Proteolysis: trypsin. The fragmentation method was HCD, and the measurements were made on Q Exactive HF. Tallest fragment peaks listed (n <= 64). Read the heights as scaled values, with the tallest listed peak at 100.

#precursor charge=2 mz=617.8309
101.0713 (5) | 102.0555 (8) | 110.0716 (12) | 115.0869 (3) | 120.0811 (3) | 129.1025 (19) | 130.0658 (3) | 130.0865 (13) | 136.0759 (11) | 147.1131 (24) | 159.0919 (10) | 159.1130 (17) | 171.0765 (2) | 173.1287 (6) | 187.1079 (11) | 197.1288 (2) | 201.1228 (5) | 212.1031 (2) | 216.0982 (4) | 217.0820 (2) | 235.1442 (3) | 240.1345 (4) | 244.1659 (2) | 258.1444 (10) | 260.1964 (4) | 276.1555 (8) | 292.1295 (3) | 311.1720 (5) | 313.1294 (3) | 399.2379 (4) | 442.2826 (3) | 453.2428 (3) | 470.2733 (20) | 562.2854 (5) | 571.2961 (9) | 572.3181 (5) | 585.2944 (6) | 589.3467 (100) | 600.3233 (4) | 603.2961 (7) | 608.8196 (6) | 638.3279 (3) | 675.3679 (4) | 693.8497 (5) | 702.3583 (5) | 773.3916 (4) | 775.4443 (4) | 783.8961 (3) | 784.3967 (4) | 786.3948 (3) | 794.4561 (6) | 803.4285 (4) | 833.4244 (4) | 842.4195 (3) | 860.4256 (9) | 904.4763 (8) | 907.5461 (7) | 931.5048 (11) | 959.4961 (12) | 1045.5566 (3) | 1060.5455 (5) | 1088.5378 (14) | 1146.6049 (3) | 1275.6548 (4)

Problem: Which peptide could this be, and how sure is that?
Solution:
- (-17.03)-QLASRYASVEK (0.90)

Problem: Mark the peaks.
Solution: 147.1131 y1; 276.1555 y2; 702.3583 b6; 773.3916 b7; 860.4256 b8; 959.4961 b9; 1088.5378 b10; 129.1025 y1-H2O; 130.0865 y1-NH3; 258.1444 y2-H2O; 842.4195 b8-H2O; 197.1288 a2; 931.5048 a9; 1060.5455 a10; 608.8196 parent-H2O++; 101.0713 Imm-Q; 102.0555 Imm-E; 136.0759 Imm-Y

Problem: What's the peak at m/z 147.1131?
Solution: Assignment for m/z 147.1131: y1, i.e. the last residue (K), charge 1+.